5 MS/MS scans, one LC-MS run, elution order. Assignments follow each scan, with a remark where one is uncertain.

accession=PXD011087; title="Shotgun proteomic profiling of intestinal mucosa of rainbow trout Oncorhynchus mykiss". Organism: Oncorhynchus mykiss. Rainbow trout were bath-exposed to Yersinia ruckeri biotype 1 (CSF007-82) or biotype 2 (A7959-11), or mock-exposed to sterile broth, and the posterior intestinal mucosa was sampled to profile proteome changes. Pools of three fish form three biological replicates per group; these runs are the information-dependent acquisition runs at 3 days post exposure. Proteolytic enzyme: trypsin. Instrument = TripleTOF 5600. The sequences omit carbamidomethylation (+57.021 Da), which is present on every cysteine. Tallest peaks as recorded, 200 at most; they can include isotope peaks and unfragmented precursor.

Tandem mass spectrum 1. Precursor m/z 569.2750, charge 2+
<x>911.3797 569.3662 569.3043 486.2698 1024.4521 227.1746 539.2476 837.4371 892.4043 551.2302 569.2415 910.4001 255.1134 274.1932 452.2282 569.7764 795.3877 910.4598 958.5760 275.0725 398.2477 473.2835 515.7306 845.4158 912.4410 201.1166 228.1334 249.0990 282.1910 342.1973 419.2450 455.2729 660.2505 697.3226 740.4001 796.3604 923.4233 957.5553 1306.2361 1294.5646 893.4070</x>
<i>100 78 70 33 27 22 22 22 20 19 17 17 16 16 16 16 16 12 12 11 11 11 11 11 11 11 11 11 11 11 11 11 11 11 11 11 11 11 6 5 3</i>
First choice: LLDDNEQYK
Probability correct: 50%
Peak assignments:
b2	227.1746
b3	342.1973
y6	796.3604
y7	911.3797
y8	1024.4521

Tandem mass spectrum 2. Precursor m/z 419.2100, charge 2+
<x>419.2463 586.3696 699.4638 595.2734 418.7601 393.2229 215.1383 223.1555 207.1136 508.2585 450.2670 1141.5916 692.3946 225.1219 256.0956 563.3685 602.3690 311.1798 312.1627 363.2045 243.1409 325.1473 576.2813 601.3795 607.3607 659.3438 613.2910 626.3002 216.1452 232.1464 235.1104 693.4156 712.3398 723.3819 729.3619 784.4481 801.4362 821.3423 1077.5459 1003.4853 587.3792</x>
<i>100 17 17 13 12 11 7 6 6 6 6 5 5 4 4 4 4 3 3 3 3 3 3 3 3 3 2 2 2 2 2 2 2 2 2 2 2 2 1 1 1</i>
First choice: unknown

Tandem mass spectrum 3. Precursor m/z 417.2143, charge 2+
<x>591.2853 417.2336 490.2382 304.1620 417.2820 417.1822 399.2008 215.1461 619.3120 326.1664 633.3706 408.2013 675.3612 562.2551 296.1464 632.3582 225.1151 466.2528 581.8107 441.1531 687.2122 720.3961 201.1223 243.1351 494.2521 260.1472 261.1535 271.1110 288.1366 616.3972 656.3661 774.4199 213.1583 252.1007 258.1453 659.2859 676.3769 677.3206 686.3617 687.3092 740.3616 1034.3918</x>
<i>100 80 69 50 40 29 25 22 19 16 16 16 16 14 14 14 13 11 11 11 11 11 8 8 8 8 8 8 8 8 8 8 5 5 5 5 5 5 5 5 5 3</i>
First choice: unidentified

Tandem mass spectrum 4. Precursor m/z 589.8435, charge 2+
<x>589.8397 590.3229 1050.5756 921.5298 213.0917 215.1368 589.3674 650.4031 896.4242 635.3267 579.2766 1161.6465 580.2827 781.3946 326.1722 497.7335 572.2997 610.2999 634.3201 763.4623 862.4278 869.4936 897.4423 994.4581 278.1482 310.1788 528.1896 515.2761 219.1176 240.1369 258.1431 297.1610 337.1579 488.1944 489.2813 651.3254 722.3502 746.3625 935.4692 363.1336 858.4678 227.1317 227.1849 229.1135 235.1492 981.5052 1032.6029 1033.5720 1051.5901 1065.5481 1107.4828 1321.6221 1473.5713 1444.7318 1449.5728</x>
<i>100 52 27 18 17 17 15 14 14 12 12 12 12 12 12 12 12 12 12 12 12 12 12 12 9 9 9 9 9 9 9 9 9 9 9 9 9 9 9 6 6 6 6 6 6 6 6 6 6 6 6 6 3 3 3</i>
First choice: KEASIGVALYK
Probability correct: 60%
Peak assignments:
b2-H2O	240.1369
b2	258.1431
y2	310.1788
precursor++	589.8397
y7	763.4623
b9	869.4936
y9	921.5298
y10	1050.5756

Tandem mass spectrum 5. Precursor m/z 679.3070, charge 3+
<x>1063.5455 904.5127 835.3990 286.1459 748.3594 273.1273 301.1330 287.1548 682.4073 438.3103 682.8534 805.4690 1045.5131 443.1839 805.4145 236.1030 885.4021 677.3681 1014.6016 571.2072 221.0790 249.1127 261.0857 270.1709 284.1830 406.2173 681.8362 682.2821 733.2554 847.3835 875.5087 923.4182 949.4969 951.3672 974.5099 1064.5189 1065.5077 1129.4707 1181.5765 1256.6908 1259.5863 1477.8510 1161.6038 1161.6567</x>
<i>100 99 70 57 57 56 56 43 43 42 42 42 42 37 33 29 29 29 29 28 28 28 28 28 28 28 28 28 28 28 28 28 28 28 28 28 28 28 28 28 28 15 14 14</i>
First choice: no reliable match